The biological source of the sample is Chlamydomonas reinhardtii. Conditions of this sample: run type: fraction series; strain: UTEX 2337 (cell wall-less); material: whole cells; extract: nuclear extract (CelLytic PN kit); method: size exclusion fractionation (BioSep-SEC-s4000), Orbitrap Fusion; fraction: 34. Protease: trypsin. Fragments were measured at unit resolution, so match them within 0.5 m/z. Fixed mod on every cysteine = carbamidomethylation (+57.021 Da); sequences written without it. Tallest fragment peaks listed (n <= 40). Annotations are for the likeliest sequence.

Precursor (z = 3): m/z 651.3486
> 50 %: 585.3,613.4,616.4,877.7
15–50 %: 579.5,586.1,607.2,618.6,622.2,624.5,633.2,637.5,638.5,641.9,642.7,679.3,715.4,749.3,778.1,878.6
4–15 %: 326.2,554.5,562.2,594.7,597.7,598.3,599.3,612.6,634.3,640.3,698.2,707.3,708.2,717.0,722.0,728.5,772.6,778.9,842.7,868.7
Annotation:
554.5 y5
698.2 y13++
778.1 y14++
877.7 y16++
585.3 y16+++
618.6 y17+++
Potential peptides:
1) VVAQCTHPHTGLPPGKPR - 0.35
Observed mass: 1951.024 Da